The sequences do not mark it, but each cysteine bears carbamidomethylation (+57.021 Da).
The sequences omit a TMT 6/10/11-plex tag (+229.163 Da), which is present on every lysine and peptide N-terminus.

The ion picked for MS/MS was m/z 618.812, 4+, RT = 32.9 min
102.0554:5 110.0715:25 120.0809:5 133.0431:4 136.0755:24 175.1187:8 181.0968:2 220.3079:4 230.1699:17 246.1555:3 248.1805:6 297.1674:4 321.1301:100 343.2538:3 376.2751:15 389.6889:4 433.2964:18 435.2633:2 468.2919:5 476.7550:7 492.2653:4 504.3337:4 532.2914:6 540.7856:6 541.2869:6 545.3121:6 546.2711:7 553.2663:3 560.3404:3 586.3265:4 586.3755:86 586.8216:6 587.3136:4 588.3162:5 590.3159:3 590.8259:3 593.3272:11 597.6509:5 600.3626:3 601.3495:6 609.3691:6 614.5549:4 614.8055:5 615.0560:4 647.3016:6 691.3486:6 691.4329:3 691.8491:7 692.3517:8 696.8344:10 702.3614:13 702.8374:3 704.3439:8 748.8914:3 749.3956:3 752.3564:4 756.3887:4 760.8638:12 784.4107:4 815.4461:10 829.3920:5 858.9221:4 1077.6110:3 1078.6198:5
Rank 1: DATANLHQVSDIAEYCGK and a sodium ion in place of a proton (+21.982 Da), position not fixed by the fragments (0.90)
Source protein: 4-hydroxy-tetrahydrodipicolinate synthase (dapA, A0A6P1ZDE2)
Location: 163-180
Species: Oceanidesulfovibrio marinus
Matched peaks:
110.0715  Imm-H
136.0755  Imm-Y
433.2964  y2
230.1699  tag ion
376.2751  y1
702.3614  b5
760.8638  y11(2+)
593.3272  y3
696.8344  y10(2+)
815.4461  b6
692.3517  b11(2+) 2nd isotope
546.2711  y7(2+)
691.8491  b11(2+) isotope
476.7550  b7(2+)
691.3486  b11(2+)
541.2869  b8(2+) isotope
540.7856  b8(2+)
647.3016  y9(2+)
614.8055  precursor-NH3(4+) isotope
588.3162  b4
829.3920  y12(2+)
756.3887  y4
615.0560  precursor-NH3(4+) 2nd isotope
858.9221  b14(2+)
752.3564  y11-NH3(2+)
133.0431  Imm-C(cam)
614.5549  precursor-NH3(4+)
297.1674  y3(2+)
553.2663  y12(3+)
590.3159  b9(2+)

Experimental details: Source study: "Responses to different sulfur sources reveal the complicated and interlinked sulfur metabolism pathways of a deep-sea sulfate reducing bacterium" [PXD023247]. The origin of the sample is Oceanidesulfovibrio marinus. Sample conditions: run type: fraction series; strain: CS1; material: cells. Cleavage enzyme: trypsin. The spectra come from Q Exactive Plus, and fragmentation was by HCD.